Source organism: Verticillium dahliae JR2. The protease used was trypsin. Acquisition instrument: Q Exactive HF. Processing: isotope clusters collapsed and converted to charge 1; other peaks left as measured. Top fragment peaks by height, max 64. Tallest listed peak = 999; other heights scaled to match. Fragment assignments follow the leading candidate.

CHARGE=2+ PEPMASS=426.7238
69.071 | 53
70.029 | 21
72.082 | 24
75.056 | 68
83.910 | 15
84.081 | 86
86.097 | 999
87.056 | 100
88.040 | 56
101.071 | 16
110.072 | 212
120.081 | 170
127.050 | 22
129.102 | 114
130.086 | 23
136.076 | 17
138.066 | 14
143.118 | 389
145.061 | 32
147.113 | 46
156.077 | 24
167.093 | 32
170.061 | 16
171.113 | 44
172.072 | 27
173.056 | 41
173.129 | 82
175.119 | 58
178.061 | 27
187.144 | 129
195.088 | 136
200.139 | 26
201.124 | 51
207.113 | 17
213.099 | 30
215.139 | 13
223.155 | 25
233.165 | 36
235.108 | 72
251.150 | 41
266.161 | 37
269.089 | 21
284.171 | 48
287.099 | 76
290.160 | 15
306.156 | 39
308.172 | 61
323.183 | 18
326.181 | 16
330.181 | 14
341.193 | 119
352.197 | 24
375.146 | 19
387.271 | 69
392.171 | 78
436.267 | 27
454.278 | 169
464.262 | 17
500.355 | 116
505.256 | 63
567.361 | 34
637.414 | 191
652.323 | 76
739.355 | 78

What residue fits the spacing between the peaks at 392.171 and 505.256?
Gap of 113.085 observed, consistent with residue mass 113.084 for leucine or isoleucine (L/I).

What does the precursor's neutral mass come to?
Applying (m/z − 1.00728) × 2 yields 851.433 Da.

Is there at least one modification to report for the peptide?
Yes, namely carbamidomethylation on C5.

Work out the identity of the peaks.
- 175.119: y1 +R
- 392.171: y3 +C[Carbamidomethyl]G
- 505.256: y4 +I
- 652.323: y5 +F
- 739.355: y6 +S
- 201.124: b2 +IS
- 375.146: y3-NH3
- 330.181: b3-H2O
- 173.129: a2
- 86.097: imm L/I
- 120.081: imm F

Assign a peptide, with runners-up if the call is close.
#1 ISFIC[Carbamidomethyl]GR, probability 0.99

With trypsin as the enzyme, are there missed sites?
Missed sites: 0.

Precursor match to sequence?
That is an error of +0.8 ppm, since the calculated m/z is 426.7235.